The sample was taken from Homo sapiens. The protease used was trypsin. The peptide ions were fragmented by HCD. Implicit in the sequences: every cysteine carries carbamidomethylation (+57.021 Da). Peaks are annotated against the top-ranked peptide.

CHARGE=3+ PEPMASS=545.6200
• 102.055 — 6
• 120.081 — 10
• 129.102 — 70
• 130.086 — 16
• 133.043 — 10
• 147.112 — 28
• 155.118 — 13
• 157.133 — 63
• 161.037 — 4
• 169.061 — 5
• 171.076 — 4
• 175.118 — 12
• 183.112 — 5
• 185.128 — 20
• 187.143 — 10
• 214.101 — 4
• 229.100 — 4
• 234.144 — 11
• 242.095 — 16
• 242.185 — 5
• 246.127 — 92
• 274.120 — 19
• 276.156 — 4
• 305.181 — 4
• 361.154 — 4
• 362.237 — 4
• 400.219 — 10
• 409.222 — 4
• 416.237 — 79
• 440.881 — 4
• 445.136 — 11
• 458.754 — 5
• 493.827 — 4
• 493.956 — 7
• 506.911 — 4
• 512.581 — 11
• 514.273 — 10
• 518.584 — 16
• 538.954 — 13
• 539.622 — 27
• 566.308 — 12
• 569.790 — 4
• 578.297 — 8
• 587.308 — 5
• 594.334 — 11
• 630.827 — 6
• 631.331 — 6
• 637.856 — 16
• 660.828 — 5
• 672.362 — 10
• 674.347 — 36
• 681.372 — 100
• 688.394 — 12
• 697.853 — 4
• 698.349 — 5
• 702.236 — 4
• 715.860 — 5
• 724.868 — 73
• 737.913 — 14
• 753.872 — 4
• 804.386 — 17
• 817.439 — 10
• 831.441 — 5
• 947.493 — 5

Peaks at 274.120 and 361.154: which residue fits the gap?
The observed gap, 87.034, agrees with the residue mass of serine (S), 87.032.

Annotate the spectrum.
{"y1": 147.112, "y2": 234.144, "y3": 305.181, "y7 2+": 416.237, "y10 2+": 594.334, "y11 2+": 637.856, "y12 2+": 681.372, "y13 2+": 737.913, "b2": 274.120, "b3": 361.154, "b7": 804.386, "y1-H2O": 129.102, "y1-NH3": 130.086, "y12-H2O 2+": 672.362, "a1": 133.043, "a2": 246.127, "parent-H2O 3+": 539.622, "int(LK)": 242.185, "int(IQAS)": 400.219, "imm. E": 102.055}

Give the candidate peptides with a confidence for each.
{"CLSSLKDERIQASK": "99%"}

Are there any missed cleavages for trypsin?
2, located after K6 and R9.

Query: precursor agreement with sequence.
Computed m/z 545.6225, giving -4.6 ppm error.